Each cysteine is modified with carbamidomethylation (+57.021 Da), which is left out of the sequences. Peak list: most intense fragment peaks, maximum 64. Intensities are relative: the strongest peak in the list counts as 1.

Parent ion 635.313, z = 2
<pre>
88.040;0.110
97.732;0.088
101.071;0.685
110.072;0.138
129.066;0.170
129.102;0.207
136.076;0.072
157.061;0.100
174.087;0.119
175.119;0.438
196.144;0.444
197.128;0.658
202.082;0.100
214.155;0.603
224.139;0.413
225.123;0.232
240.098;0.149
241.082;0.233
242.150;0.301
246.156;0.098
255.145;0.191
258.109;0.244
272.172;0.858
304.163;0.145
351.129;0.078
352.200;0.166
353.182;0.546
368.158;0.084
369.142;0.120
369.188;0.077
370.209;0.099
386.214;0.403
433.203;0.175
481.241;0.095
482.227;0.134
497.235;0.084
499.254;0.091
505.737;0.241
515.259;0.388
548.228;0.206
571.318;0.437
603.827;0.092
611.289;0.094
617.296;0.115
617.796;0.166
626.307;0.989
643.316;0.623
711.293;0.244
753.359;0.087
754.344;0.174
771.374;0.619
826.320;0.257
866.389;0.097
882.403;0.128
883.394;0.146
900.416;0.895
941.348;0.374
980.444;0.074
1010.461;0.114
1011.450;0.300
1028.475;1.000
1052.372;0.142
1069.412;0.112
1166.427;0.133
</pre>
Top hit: QLQEQQENPR (0.99)
Theoretical neutral mass: 1268.6109 Da | Bond coverage: 8 of 9 | Order not shown by the fragments: Q1-L2
Annotated peaks: y1 175.119 | y2 272.172 | y3 386.214 | y4 515.259 | y5 643.316 | y6 771.374 | y7 900.416 | y8 1028.475 | b2 242.150 | b3 370.209 | b4 499.254 | y2-NH3 255.145 | y3-NH3 369.188 | y6-H2O 753.359 | y6-NH3 754.344 | y7-H2O 882.403 | y7-NH3 883.394 | y8-H2O 1010.461 | y8-NH3 1011.450 | y8-H2O++ 505.737 | b2-H2O 224.139 | b2-NH3 225.123 | b3-H2O 352.200 | b3-NH3 353.182 | b4-H2O 481.241 | b4-NH3 482.227 | b8-H2O 980.444 | a1 101.071 | a2 214.155 | p-H2O++ 626.307 | internal QE-H2O 240.098 | internal QE 258.109

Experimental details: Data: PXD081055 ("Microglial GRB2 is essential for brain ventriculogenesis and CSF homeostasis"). Source species: Mus musculus. Experimental condition: material: whole brain; genotype: wild type (Grb2 fl/fl control). Cleaved with trypsin. Fragmentation was carried out by HCD, with Q Exactive Plus as the instrument.